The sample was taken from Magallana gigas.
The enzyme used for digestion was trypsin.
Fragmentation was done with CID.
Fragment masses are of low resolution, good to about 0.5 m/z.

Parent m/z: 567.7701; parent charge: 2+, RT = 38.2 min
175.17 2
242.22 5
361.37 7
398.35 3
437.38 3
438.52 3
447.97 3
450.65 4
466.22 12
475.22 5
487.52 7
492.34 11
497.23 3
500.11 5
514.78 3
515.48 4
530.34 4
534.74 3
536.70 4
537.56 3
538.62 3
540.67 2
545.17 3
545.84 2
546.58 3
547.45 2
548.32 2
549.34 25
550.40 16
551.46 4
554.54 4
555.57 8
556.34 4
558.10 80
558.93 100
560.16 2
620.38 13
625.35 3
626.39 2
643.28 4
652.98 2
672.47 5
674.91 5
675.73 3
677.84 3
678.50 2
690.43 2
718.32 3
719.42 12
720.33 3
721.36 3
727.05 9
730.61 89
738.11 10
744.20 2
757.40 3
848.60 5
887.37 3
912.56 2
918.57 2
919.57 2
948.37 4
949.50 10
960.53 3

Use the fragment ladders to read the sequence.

The precursor's neutral mass is 1133.526 Da, given m/z 567.7701 and charge 2+.

y series read C-terminus first; origin at water plus a proton (19.018):
y1 175.17: +156.15 = R
y2 361.37: +186.20 = W
y3 492.34: +130.97 = M
y4 620.38: +128.04 = K/Q
y5 719.42: +99.04 = V
y6 848.60: +129.18 = E
y7 949.50: +100.90 = T
Subtracting the last y ion from MH+: 185.03 = perhaps A + N, or G + K/Q (order unknown)

For the b series, read from the N-terminus and start from a proton (1.007):
b? 515.48: +514.47 = an unassigned stretch
b? 960.53: +445.05 = an unassigned stretch
Remainder from the last b ion to MH+ minus water: 155.99 = R

Sequence with mass gaps: [185.03]TEV(K/Q)MWR.

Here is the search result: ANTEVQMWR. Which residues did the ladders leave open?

- AN: calculated 185.080, observed 185.03
Total: 1133.529 Da calculated, 1133.526 Da from the precursor.

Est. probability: 0.99
Peaks accounted for: 558.93 = p-H2O^2+, 620.38 = y4, 719.42 = y5, 466.22 = y7-H2O^2+, 492.34 = y3, 949.50 = y7, 361.37 = y2, 848.60 = y6, 515.48 = b5, 757.40 = b7-NH3, 625.35 = b6-H2O, 497.23 = b5-H2O, 720.33 = y5 M+1, 398.35 = b4-H2O, 960.53 = b8, 175.17 = y1